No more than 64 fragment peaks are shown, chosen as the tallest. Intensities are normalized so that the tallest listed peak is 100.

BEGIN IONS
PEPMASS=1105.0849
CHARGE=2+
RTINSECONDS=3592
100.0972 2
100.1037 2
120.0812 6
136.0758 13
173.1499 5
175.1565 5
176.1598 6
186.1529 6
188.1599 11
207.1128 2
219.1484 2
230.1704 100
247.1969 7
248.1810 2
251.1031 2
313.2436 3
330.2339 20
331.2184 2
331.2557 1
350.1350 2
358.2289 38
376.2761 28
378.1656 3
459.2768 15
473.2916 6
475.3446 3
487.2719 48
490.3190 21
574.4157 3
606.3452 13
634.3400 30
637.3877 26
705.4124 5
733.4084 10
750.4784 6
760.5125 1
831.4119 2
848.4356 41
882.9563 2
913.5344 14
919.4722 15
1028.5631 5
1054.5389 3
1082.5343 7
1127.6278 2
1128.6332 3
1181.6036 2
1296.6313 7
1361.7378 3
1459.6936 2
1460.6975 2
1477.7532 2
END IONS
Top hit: [TMT6plex]-QEFVDAYVDYIFNK[TMT6plex] [99%]
Modifications: a TMT 6/10/11-plex tag on the N-terminus and a TMT 6/10/11-plex tag on K14 | Molecular formula: C99[13C]8H155N19[15N]2O29 | Monoisotopic mass: 2208.1509 Da | Precursor error: +2.0 ppm | Matched intensity: 88% | Measured neutral mass: 2208.155 Da
Matched peaks: 120.0812 (F immonium), 136.0758 (Y immonium), 230.1704 (whole tag), 330.2339 (a1), 350.1350 (DAY internal), 358.2289 (b1), 376.2761 (y1), 378.1656 (YVD internal), 459.2768 (a2), 473.2916 (y2-NH3), 487.2719 (b2), 490.3190 (y2), 606.3452 (a3), 634.3400 (b3), 637.3877 (y3), 705.4124 (a4), 733.4084 (b4), 750.4784 (y4), 831.4119 (b5-NH3), 848.4356 (b5), 913.5344 (y5), 919.4722 (b6), 1028.5631 (y6), 1054.5389 (a7), 1082.5343 (b7), 1127.6278 (y7), 1128.6332 (y7 M+1), 1181.6036 (b8), 1296.6313 (b9), 1361.7378 (y9), 1459.6936 (b10), 1460.6975 (b10 M+1)

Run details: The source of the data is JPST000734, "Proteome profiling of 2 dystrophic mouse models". Organism of origin: Mus musculus. Sample conditions: strain: C57BL/6 background; material: tibialis anterior muscle; health: mixed: healthy and Duchenne muscular dystrophy models; multiplexed genotypes: wild type, mdx, mdx52 (3 mice each); fraction: IEF fraction 17. Digestion was done with trypsin. The spectra come from Q Exactive, and fragmentation was by HCD.